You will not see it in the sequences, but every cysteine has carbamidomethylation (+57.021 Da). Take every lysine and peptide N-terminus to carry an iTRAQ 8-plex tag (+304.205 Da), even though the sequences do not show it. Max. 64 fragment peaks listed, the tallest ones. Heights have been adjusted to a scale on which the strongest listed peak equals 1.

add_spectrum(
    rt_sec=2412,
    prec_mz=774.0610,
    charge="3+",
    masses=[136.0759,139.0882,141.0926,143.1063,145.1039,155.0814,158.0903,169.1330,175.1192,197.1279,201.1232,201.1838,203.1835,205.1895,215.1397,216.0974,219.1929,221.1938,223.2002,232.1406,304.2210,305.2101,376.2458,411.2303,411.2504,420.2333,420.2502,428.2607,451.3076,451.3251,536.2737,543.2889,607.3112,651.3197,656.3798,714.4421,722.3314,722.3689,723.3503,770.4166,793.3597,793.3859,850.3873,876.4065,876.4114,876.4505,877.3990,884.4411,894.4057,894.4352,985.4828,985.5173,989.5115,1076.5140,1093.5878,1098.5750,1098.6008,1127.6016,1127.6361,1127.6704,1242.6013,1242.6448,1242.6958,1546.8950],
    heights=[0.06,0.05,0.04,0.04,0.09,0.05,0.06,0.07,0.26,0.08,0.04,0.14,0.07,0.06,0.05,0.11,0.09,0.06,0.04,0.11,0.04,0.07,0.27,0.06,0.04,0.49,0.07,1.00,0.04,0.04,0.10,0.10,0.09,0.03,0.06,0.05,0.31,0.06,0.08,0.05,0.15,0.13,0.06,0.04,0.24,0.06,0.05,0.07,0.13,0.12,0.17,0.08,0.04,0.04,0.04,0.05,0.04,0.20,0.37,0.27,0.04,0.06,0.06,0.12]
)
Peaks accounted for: 158.0903 [y1-NH3]; 169.1330 [PV-CO internal]; 175.1192 [y1]; 197.1279 [PV internal]; 201.1232 [LS internal]; 215.1397 [TL internal]; 216.0974 [SQ internal]; 232.1406 [y2]; 305.2101 [whole tag]; 376.2458 [b1]; 411.2303 [y4-NH3]; 428.2607 [y4]; 536.2737 [b2]; 543.2889 [y5]; 607.3112 [b3]; 656.3798 [y6]; 722.3314 [b4]; 770.4166 [y7]; 793.3859 [b5]; 876.4114 [b6-H2O]; 884.4411 [y8]; 894.4352 [b6]; 985.5173 [y9]; 989.5115 [b7-H2O]; 1076.5140 [b8-H2O]; 1098.6008 [y10]
Proposed peptide: ACADATLSQITNNIDPVGR - near certain, 99%
Monoisotopic mass: 2319.1796 Da; Share of listed intensity explained: 50%; Cleavages seen: 15 of 18; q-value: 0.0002; Protein: G protein subunit beta 1 (GNB1, A0ABI8AFA2); Residues: 24-42; Order not shown by the fragments: L7-Q9, P16-V17

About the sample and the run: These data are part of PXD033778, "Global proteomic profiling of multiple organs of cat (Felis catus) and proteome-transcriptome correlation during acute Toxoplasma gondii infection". Species of origin: Felis catus. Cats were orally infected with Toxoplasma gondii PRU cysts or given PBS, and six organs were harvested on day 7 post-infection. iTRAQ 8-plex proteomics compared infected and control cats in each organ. Sample conditions: time: 7 days post-infection. Digest: trypsin. Acquisition instrument: TripleTOF 5600.